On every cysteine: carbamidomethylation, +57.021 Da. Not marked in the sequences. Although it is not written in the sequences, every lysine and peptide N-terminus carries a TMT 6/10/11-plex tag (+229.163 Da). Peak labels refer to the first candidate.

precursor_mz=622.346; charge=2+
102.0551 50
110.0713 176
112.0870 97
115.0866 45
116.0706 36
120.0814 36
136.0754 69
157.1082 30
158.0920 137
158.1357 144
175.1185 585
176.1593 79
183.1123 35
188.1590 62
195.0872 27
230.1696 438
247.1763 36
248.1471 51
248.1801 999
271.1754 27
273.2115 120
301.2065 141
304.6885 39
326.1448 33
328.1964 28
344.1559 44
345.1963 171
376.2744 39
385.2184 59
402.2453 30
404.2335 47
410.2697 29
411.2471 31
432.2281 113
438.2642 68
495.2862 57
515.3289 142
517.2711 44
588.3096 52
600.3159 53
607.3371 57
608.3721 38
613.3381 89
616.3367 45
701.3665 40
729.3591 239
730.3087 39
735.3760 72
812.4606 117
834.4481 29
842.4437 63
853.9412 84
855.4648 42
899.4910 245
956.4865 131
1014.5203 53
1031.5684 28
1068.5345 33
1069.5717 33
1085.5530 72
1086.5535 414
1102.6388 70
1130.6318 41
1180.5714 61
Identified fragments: y1 +R (175.12), y4 +GGL (402.25), y5 +I (515.33), y8 +PAE (812.46), y9 +S (899.49), b1 +D (345.20), b2 +S (432.23), b4 +PA (600.32), b5 +E (729.36), b6 +I (842.44), b8 +GG (956.49), b9 +L (1069.57), y1-H2O (157.11), y1-NH3 (158.09), y2-NH3 (271.18), y3-NH3 (328.20), y4-NH3 (385.22), a2 (404.23), a5 (701.37), prec-H2O(2+) (613.34), imm E (102.06), imm R-NH3 (112.09), tag ion (230.17)
Interpretation: DSPAEIGGLR
Confidence in the match: secure, 99%
Formula: C50[13C]4H91N14[15N]O18 | From protein: PDZ domain-containing protein (NEMVEDRAFT_v1g29735, A7S1S4) | Residues: 29-38 | Species: Nematostella vectensis | Observed mass: 1242.677 Da | Stretches of unproven order: P3-A4

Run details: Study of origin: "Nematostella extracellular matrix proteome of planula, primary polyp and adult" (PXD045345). Taxonomy: Nematostella vectensis. Sample conditions: material: decellularized mesoglea (extracellular matrix). Protease for the digest: trypsin. MS used: Q Exactive.